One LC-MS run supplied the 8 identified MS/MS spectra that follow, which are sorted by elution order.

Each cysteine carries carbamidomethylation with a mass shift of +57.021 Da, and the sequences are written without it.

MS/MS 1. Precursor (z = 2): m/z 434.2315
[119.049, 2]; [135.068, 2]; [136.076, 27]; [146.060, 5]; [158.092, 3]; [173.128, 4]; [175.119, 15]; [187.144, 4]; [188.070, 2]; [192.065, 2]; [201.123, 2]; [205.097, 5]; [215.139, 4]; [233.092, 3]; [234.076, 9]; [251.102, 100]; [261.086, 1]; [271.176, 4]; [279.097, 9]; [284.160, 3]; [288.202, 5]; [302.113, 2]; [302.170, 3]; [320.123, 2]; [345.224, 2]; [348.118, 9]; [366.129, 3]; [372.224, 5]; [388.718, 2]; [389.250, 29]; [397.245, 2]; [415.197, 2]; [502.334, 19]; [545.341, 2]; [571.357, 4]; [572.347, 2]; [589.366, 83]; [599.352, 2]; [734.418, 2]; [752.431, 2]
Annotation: y1 = 175.12 | y2 = 288.20 | y3 = 389.25 | y4 = 502.33 | y5 = 589.37 | y6 = 752.43 | b2 = 279.10 | b3 = 366.13 | y1-NH3 = 158.09 | y2-NH3 = 271.18 | y3-NH3 = 372.22 | y5-H2O = 571.36 | y6-H2O = 734.42 | b2-H2O = 261.09 | b3-H2O = 348.12 | a2 = 251.10 | int SI-CO = 173.13 | int IT-CO = 187.14 | int SI = 201.12 | int IT = 215.14 | int SIT-H2O = 284.16 | int SIT = 302.17 | imm. Y = 136.08
Leading candidate: N[Deamidated]YSITIR [high, 99%]
Modifications: deamidation on N1; Cleavages seen: 6 of 6; From protein: Signal-transducing adaptor protein 1 (STAP1, Q9ULZ2); Protein positions: 210-216

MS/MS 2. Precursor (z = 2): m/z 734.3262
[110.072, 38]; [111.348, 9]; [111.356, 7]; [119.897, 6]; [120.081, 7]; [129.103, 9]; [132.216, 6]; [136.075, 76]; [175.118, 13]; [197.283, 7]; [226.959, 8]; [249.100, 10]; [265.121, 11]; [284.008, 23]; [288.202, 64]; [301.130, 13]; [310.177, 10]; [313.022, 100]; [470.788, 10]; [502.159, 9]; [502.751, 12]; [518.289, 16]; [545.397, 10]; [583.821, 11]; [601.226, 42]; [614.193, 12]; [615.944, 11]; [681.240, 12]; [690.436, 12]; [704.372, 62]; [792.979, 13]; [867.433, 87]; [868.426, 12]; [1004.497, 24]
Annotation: y1 = 175.12 | y2 = 288.20 | y4 = 518.29 | y5 = 704.37 | y6 = 867.43 | y7 = 1004.50 | y7++ = 502.75 | b4 = 601.23 | int HY = 301.13 | imm. H = 110.07 | imm. Y = 136.08
Leading candidate: [Acetyl]-EYEHYWTELR [high, 99%]
Modifications: acetylation on the N-terminus; Cleavages seen: 6 of 9; From protein: Signal-transducing adaptor protein 1 (STAP1, Q9ULZ2); Protein positions: 41-50

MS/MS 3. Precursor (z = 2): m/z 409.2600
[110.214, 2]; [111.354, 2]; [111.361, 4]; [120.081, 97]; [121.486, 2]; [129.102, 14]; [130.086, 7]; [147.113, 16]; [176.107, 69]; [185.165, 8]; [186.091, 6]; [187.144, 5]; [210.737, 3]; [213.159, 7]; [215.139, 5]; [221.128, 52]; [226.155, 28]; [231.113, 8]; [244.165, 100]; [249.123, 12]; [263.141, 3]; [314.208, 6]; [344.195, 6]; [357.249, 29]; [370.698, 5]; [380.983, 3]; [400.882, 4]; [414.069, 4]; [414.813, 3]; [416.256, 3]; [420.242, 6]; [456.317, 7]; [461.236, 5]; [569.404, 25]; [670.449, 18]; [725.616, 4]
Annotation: y1 = 147.11 | y2 = 244.17 | y3 = 357.25 | y4 = 456.32 | y5 = 569.40 | y6 = 670.45 | b2 = 249.12 | y1-H2O = 129.10 | y1-NH3 = 130.09 | y2-H2O = 226.16 | b2-H2O = 231.11 | b3-H2O = 344.20 | a2 = 221.13 | int LV-CO = 185.17 | int TL-CO = 187.14 | int LV = 213.16 | int TL = 215.14 | int TLV = 314.21 | imm. F = 120.08
Leading candidate: FTLVLPK [fairly high, 90%]
Modifications: none; Cleavages seen: 6 of 6; From protein: Signal-transducing adaptor protein 1 (STAP1, Q9ULZ2); Protein positions: 90-96

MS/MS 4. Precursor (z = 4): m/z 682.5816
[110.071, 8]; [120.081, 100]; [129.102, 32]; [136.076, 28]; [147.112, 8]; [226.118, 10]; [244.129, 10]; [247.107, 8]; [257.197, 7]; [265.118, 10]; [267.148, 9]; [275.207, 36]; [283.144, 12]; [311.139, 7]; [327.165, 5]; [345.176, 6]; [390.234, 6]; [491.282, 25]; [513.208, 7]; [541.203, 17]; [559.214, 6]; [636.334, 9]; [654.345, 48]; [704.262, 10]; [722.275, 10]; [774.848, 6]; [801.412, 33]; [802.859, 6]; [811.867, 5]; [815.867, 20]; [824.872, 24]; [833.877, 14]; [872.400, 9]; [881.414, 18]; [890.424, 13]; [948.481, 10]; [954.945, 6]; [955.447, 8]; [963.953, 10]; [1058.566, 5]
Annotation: y1 = 147.11 | y2 = 275.21 | y3 = 390.23 | y4 = 491.28 | y5 = 654.35 | y6 = 801.41 | y7 = 948.48 | b4 = 559.21 | b5 = 722.28 | b13++ = 833.88 | b14++ = 890.42 | b15++ = 963.95 | y1-H2O = 129.10 | y2-H2O = 257.20 | y5-H2O = 636.33 | b4-H2O = 541.20 | b5-H2O = 704.26 | b13-H2O++ = 824.87 | b14-H2O++ = 881.41 | b15-H2O++ = 954.95 | b15-NH3++ = 955.45 | a2 = 265.12 | int DK = 244.13 | int FY-CO = 283.14 | int FY = 311.14 | int TDK-H2O = 327.17 | int TDK = 345.18 | imm. H = 110.07 | imm. F = 120.08 | imm. Y = 136.08
Leading candidate: EYEHYWTELRGTTLFFYTDKK [high, 99%]
Modifications: none; Cleavages seen: 10 of 20; From protein: Signal-transducing adaptor protein 1 (STAP1, Q9ULZ2); Protein positions: 41-61

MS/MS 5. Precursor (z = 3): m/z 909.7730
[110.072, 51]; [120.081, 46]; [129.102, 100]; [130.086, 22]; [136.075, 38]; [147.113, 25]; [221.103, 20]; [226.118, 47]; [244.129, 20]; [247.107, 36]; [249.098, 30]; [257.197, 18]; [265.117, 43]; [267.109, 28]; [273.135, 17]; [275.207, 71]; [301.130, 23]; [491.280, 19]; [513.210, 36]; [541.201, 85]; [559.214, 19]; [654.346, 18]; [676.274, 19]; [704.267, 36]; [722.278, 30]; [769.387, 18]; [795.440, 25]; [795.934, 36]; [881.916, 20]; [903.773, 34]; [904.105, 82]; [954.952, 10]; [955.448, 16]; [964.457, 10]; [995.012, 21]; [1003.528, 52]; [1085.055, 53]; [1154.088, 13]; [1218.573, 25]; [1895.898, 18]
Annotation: y1 = 147.11 | y2 = 275.21 | y4 = 491.28 | y5 = 654.35 | y13++ = 795.44 | y16++ = 1003.53 | y17++ = 1085.06 | y18+++ = 769.39 | b4 = 559.21 | b5 = 722.28 | y1-H2O = 129.10 | y1-NH3 = 130.09 | y2-H2O = 257.20 | y16-NH3++ = 995.01 | b4-H2O = 541.20 | b5-H2O = 704.27 | b14-NH3++ = 881.92 | b15-H2O++ = 954.95 | b15-NH3++ = 955.45 | a2 = 265.12 | precursor-H2O+++ = 903.77 | precursor-NH3+++ = 904.11 | int DK = 244.13 | int EH-H2O = 249.10 | int EH = 267.11 | int HY-CO = 273.14 | int HY = 301.13 | imm. H = 110.07 | imm. F = 120.08 | imm. Y = 136.08 | y13++ isotope = 795.93
Leading candidate: EYEHYWTELRGTTLFFYTDKK [fairly high, 90%]
Modifications: none; Cleavages seen: 8 of 20; From protein: Signal-transducing adaptor protein 1 (STAP1, Q9ULZ2); Protein positions: 41-61

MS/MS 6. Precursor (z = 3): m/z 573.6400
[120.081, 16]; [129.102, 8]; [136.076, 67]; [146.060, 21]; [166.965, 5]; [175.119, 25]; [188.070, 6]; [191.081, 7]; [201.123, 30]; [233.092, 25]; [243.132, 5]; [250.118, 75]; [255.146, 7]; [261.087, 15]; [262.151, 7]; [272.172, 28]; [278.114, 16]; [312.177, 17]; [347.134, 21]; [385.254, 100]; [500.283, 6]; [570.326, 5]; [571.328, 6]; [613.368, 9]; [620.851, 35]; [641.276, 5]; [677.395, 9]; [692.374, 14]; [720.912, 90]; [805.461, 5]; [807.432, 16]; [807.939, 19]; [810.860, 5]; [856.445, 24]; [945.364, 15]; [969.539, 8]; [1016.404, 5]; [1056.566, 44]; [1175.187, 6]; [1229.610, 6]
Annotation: y1 = 175.12 | y2 = 272.17 | y3 = 385.25 | y4 = 500.28 | y5 = 613.37 | y9++ = 570.33 | y10++ = 620.85 | y11++ = 677.40 | y12++ = 720.91 | b2 = 278.11 | y2-NH3 = 255.15 | b2-NH3 = 261.09 | b3-H2O = 347.13 | a2 = 250.12 | int SI = 201.12 | int EI = 243.13 | imm. Y = 136.08
Leading candidate: NYSITIRQEIDIPR via the M+1 peak [fairly high, 85%]; or N[Deamidated]YSITIRQEIDIPR [very low, 5%]
The 1 Da shift has two readings: isotope or deamidation.
Modifications: none; Cleavages seen: 9 of 13; From protein: Signal-transducing adaptor protein 1 (STAP1, Q9ULZ2); Protein positions: 210-223

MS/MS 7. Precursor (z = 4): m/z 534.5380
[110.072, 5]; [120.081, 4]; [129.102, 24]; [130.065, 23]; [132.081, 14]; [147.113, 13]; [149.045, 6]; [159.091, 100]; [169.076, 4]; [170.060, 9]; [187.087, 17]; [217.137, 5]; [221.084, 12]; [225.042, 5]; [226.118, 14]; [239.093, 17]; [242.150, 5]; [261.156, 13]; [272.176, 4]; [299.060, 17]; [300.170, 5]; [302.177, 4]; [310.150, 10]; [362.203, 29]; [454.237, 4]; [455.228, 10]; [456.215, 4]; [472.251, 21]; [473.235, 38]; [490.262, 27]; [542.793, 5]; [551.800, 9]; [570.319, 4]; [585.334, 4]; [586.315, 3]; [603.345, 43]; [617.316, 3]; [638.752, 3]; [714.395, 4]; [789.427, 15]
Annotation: y1 = 147.11 | y2 = 261.16 | y3 = 362.20 | y4 = 490.26 | y5 = 603.35 | y5++ = 302.18 | y6 = 789.43 | b3 = 310.15 | b6 = 714.40 | b10++ = 551.80 | b11++ = 617.32 | y1-H2O = 129.10 | y4-H2O = 472.25 | y4-NH3 = 473.24 | y5-H2O = 585.33 | y5-NH3 = 586.32 | b10-H2O++ = 542.79 | int LQ = 242.15 | int LW-CO = 272.18 | int LW = 300.17 | imm. H = 110.07 | imm. W = 159.09
Leading candidate: TAHYKLTSTVMLWLQTNK [high, 99%]
Modifications: none; Cleavages seen: 10 of 17; From protein: F-actin-capping protein subunit beta (CAPZB, P47756); Protein positions: 164-181

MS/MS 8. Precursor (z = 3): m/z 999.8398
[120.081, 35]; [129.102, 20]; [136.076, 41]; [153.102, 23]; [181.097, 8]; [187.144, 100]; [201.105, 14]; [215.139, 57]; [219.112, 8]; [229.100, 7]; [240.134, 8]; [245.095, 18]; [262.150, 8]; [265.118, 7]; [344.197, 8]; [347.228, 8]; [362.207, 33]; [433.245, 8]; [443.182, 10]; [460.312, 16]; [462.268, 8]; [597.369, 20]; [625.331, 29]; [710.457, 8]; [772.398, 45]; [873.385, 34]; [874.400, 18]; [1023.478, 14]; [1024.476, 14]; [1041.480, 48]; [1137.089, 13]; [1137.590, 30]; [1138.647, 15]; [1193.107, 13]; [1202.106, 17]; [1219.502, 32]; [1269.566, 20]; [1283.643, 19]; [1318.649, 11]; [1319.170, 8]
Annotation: y3 = 347.23 | y4 = 460.31 | y5 = 597.37 | y6 = 710.46 | y10 = 1138.65 | y20++ = 1137.09 | y23++ = 1318.65 | b2 = 215.14 | b3 = 362.21 | b4 = 433.25 | b18++ = 1023.48 | y1-H2O = 129.10 | y21-NH3++ = 1193.11 | b3-H2O = 344.20 | a2 = 187.14 | int FA = 219.11 | imm. F = 120.08 | imm. Y = 136.08 | y20++ isotope = 1137.59
Leading candidate: TLFAYEGTNEDELTFKEGEIIHLISK [fairly high, 90%]
Modifications: none; Cleavages seen: 10 of 25; From protein: CD2-associated protein (CD2AP, Q9Y5K6); Protein positions: 276-301

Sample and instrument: The sample originates from Homo sapiens. Digestion enzyme: trypsin. Ions fragmented via HCD.